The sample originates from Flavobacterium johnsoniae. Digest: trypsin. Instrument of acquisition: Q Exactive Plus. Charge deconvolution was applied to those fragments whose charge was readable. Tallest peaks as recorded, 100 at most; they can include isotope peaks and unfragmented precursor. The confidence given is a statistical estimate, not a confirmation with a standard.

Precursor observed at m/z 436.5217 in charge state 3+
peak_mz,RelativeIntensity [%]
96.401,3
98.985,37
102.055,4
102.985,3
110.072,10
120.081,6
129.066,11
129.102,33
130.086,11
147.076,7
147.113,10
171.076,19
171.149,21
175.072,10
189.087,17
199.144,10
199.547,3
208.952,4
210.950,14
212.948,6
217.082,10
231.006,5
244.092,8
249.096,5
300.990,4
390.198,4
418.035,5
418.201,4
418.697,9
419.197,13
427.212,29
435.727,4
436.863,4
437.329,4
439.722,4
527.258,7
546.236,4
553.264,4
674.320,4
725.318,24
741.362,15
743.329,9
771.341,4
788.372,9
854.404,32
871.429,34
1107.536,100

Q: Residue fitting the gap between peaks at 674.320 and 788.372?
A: For a gap of 114.052, the match is asparagine (N), with residue mass 114.043.

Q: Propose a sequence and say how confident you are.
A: TDSSENFHNEK
Confidence: high

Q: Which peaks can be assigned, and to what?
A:
  147.113 y1
  390.198 y3
  527.258 y4
  674.320 y5
  788.372 y6
  546.236 y9++
  217.082 b2
  129.102 y1-H2O
  130.086 y1-NH3
  771.341 y6-NH3
  189.087 a2
  102.055 immonium E
  110.072 immonium H
  120.081 immonium F

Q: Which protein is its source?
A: DUF4038 domain-containing protein (Fjoh_4089, A5FCH7), residues 227 to 237.

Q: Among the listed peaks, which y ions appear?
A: y1, y3, y4, y5, y6 and y9.

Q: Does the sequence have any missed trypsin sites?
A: Missed cleavages: none.